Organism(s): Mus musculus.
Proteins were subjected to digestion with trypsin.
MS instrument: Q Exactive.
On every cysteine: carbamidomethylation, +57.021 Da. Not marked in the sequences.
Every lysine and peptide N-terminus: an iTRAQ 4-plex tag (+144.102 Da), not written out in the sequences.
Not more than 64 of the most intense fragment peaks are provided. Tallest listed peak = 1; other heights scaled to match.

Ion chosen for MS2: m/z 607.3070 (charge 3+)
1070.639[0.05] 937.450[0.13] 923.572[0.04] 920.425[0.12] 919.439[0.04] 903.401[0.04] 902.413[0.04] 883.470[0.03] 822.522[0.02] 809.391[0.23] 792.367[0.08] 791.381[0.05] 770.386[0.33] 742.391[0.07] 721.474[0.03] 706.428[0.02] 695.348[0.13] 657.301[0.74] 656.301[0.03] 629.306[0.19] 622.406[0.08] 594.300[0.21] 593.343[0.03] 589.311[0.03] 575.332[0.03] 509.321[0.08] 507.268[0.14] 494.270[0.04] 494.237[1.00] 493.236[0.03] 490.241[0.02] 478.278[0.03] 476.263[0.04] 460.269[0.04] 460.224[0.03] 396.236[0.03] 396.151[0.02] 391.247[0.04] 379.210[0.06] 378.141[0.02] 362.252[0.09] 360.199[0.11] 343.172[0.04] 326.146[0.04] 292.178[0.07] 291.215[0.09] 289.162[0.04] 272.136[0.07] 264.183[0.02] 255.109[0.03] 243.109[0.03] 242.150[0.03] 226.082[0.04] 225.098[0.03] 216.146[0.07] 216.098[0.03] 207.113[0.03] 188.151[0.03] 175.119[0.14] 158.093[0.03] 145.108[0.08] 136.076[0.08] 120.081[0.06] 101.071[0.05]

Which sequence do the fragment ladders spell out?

The precursor ion at m/z 607.3070 carries charge 3+, so its neutral mass is 1818.899 Da.

Starting from water plus a proton (19.018), the y series reads from the C-terminus:
y1 175.119: +156.101 = R
y2 289.162: +114.043 = N
y3 360.199: +71.037 = A
y4 507.268: +147.069 = F
y5 594.300: +87.032 = S
y6 695.348: +101.048 = T
y7 809.391: +114.043 = N
y8 937.450: +128.059 = Q
Final y -> MH+: 882.46 = a stretch of undetermined residues

Here is the b series, read from the N-terminus and starting from a proton (1.007):
b1 216.146: +215.139 = A with the terminal +144.10
b2 379.210: +163.064 = Y
b3 494.237: +115.027 = D
b4 657.301: +163.064 = Y
b5 770.386: +113.085 = L/I
b6 883.470: +113.084 = L/I

matched_peptide = AYDYLIQNTSFANR; calculated_mass = 1818.902 Da. Caveat: nothing in these steps tells L from I.

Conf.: near certain, 99%
Annotated peaks: y(1) +R 175.119, y(2) +N 289.162, y(3) +A 360.199, y(4) +F 507.268, y(5) +S 594.300, y(6) +T 695.348, y(7) +N 809.391, y(8) +Q 937.450, b(1) +A 216.146, b(2) +Y 379.210, b(3) +D 494.237, b(4) +Y 657.301, b(5) +L 770.386, b(6) +I 883.470, y(1)-17 158.093, y(2)-17 272.136, y(3)-17 343.172, y(4)-17 490.241, y(7)-18 791.381, y(7)-17 792.367, y(8)-18 919.439, y(8)-17 920.425, y(8)-18^2 460.224, a(1) 188.151, a(4) 629.306, a(5) 742.391, internal NT 216.098, internal IQ 242.150, internal QN 243.109, imm(Q) 101.071, imm(F) 120.081, imm(Y) 136.076, whole tag 145.108